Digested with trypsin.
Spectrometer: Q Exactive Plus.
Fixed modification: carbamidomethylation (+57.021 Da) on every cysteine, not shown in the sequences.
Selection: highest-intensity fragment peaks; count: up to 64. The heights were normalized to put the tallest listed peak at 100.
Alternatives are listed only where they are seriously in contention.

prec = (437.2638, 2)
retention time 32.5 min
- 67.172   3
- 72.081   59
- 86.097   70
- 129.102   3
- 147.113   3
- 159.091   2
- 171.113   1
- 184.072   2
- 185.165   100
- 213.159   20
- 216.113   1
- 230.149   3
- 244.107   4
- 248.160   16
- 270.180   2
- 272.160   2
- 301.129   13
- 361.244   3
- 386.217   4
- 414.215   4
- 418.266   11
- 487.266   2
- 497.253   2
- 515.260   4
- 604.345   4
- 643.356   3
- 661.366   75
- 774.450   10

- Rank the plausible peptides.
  {"VIGWGLTK": "99%"}

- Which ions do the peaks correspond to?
  147.113 is y1, 248.160 is y2, 361.244 is y3, 418.266 is y4, 604.345 is y5, 661.366 is y6, 774.450 is y7, 213.159 is b2, 270.180 is b3, 129.102 is y1-H2O, 230.149 is y2-H2O, 643.356 is y6-H2O, 185.165 is a2, 171.113 is internal-IG, 216.113 is internal-GW-CO, 244.107 is internal-GW, 272.160 is internal-GLT, 301.129 is internal-GWG, 414.215 is internal-IGWG, 72.081 is immonium V, 86.097 is immonium L/I, 159.091 is immonium W